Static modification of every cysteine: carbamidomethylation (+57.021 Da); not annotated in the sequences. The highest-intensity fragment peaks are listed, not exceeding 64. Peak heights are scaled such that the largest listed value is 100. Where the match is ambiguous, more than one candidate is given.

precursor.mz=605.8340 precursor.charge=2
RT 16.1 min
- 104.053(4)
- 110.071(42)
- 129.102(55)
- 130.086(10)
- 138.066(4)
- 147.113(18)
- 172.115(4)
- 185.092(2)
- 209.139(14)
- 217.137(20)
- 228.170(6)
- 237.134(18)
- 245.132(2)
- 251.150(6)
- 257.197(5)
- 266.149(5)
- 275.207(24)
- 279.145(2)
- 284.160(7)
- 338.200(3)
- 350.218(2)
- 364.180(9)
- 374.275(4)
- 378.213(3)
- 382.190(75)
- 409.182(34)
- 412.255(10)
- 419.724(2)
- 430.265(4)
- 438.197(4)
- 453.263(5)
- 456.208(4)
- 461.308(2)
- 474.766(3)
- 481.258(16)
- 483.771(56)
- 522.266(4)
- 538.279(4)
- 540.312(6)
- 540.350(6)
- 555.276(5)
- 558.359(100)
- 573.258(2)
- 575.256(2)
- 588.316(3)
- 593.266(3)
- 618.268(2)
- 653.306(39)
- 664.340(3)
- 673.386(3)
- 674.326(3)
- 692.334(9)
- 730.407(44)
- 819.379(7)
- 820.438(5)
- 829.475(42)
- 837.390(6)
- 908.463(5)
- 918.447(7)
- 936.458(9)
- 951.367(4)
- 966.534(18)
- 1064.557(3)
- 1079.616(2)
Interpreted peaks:
558.359,y(5)
382.190,b(3)
483.771,y(9)++
129.102,y(1)-H2O
730.407,y(7)
110.071,Imm-H
829.475,y(8)
653.306,b(6)
409.182,int(HVGD)
275.207,y(2)
217.137,a(2)
966.534,y(9)
237.134,int(HV)
147.113,y(1)
481.258,b(4)
209.139,int(HV-CO)
412.255,int(PSVK)
130.086,y(1)-NH3
936.458,b(9)
364.180,b(3)-H2O
918.447,b(9)-H2O
819.379,b(8)-H2O
284.160,int(PSV)
540.312,y(10)++
837.390,b(8)
251.150,int(LH)
228.170,int(VK)
540.350,y(5)-H2O
257.197,y(2)-H2O
453.263,a(4)
266.149,int(PSV-H2O)
908.463,a(9)
104.053,Imm-M
374.275,y(3)
538.279,b(5)
1064.557,b(10)
474.766,y(9)-H2O++
673.386,y(6)
245.132,b(2)
1079.616,y(10)
185.092,int(PS)
461.308,y(4)
350.218,int(LHV)
First choice: MLHVGDPSVKK
How sure: 0.99
Modifications: none | Formula: C53H91N15O15S | Monoisotopic mass: 1209.6540 Da | Precursor mass error: -0.4 ppm | Share of listed intensity explained: 91% | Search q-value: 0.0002 | Observed mass: 1209.653 Da | Order not fixed by the main ion series: none

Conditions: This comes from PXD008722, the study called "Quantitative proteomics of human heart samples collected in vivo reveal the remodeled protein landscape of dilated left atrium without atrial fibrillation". This sample is of Homo sapiens origin. Deep label-free proteomics of cardiac biopsies taken during mitral valve surgery from patients with mitral valve regurgitation and dilated left atrium but no atrial fibrillation, comparing right atrium, left atrium and left ventricle. These runs cover only right atrial biopsies from three individuals, each pre-fractionated into 12 high-pH fractions. The peptides result from digestion with trypsin. Data were collected with HCD fragmentation on Q Exactive.